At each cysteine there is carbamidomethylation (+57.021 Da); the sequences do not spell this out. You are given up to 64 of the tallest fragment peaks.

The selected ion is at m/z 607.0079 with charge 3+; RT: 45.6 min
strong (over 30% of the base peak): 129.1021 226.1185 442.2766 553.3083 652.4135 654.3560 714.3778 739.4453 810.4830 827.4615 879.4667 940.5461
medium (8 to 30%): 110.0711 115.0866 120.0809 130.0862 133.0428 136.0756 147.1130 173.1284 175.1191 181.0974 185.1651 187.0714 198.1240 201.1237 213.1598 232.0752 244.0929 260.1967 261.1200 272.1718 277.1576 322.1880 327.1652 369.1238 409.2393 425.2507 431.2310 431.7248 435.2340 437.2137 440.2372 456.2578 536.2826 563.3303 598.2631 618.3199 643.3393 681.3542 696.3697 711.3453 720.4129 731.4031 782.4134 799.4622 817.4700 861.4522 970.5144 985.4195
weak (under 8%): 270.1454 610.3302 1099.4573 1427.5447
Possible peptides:
#1 KSVAAEGALLPQTPPSPR	99%
Modified residues: none
Molecular formula: C80H135N23O25
Monoisotopic mass: 1817.9999 Da
Precursor mass error: +1.1 ppm
Bond coverage: 10 of 17
Protein match: Ras-specific guanine nucleotide-releasing factor RalGPS2 (RALGPS2, Q86X27)
Residues: 314-331
Organism: Homo sapiens
Precursor neutral mass: 1818.002 Da
Order not shown by the fragments: K1-G7, P15-S16
What each peak is:
| m/z | ion |
|---|---|
| 175.1191 | y1 |
| 272.1718 | y2 |
| 456.2578 | y4 |
| 553.3083 | y5 |
| 277.1576 | y5^2 |
| 654.3560 | y6 |
| 782.4134 | y7 |
| 879.4667 | y8 |
| 440.2372 | y8^2 |
| 643.3393 | b7 |
| 714.3778 | b8 |
| 827.4615 | b9 |
| 940.5461 | b10 |
| 536.2826 | y5-NH3 |
| 861.4522 | y8-H2O |
| 431.2310 | y8-H2O^2 |
| 431.7248 | y8-NH3^2 |
| 198.1240 | b2-H2O |
| 696.3697 | b8-H2O |
| 799.4622 | a9 |
| 187.0714 | internal-EG |
| 226.1185 | internal-PQ |
| 327.1652 | internal-PQT |

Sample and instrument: Sample species: Homo sapiens. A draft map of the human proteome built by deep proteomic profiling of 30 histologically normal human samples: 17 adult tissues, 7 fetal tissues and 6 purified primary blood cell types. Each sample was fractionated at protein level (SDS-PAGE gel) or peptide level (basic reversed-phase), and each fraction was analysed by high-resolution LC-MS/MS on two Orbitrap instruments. Conditions of this sample: clinical group: histologically normal; time: adult; material: testis; extract: basic reversed-phase peptide fractionation; method: basic reversed-phase fractionation, LTQ Orbitrap Elite; fraction: 07. Digest: trypsin. MS2 fragmentation method: HCD.